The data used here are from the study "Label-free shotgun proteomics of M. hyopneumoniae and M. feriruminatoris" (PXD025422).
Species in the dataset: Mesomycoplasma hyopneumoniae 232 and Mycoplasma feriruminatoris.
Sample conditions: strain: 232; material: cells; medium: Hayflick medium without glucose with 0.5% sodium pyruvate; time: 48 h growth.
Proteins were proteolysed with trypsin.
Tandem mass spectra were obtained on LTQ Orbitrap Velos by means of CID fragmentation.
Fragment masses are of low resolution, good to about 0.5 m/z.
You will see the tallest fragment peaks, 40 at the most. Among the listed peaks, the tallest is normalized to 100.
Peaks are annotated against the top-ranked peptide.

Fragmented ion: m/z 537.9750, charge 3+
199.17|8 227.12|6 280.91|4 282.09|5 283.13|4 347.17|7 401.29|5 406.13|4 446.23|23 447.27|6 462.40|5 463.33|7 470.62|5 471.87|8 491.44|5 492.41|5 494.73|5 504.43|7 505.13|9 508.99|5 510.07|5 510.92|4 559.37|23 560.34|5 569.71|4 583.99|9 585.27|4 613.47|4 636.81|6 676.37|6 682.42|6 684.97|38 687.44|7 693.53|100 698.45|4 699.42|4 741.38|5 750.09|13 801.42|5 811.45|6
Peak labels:
ion	m/z
y3 +AEK	347.17
y4 +V	446.23
y5 +I	559.37
y6 +Q	687.44
y7 +N	801.42
y7^2+	401.29
y11^2+	636.81
y12^2+ +L	693.53
y13^2+ +I	750.09
b2 +II	227.12
b6	682.42
b7 +E	811.45
b8^2+ +N	463.33
b10^2+ +QI	583.99
a2	199.17
y4 isotope	447.27
y5 isotope	560.34
Assignment: IILRN(deam)AENQIVAEK (prob. 95%)
Monoisotopic mass: 1610.8992 Da; Precursor error: +2.5 ppm; Matched intensity: 62%; Backbone bonds with an ion: 9 of 13; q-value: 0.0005; Protein match: Uncharacterized protein (mhp385, Q600R9); Position in protein: 446-459; Measured neutral mass: 1610.903 Da